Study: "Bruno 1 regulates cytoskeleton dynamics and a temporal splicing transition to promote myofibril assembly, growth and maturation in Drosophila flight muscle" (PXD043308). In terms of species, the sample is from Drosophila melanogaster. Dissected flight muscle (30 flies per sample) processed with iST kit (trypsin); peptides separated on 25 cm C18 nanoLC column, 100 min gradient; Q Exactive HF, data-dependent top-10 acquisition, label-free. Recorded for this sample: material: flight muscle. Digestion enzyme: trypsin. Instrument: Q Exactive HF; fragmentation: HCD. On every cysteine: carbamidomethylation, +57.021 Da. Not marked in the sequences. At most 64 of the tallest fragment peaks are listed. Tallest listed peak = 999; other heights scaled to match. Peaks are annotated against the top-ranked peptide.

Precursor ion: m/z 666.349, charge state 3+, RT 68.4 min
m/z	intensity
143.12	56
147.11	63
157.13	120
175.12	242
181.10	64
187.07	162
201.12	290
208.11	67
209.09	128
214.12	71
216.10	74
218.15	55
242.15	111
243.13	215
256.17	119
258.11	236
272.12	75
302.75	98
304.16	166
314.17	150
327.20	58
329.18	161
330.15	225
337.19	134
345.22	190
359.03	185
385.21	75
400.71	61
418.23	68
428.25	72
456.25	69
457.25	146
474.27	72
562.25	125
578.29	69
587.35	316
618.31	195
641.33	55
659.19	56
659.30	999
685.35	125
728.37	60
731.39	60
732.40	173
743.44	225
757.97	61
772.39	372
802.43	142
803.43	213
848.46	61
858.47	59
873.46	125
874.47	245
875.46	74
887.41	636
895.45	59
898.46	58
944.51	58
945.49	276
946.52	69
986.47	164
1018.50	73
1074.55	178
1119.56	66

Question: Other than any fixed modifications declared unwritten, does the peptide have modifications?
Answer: No.

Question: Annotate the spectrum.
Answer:
m/z 175.12: y1 +R
m/z 304.16: y2 +E
m/z 562.25: y4 +EE
m/z 659.30: y5 +P
m/z 330.15: y5++
m/z 772.39: y6 +I
m/z 887.41: y7 +D
m/z 986.47: y8 +V
m/z 187.07: b2 +GE
m/z 258.11: b3 +A
m/z 685.35: b7
m/z 898.46: b9 +VN
m/z 327.20: internal IVN
m/z 329.18: internal SQI
m/z 428.25: internal VSQI

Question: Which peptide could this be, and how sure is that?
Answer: GEAVSQIVNLVDIPEEER
Posterior probability: 90%
Alternative assignments: none close
Looks chimeric with: AALEAAAIAEAEAK/2 at m/z 664.86, with y1 147.11, y2 218.15, b3 256.17, b4 385.21, y4 418.23, y6 618.31, y7 731.39, y8 802.43, y9 873.46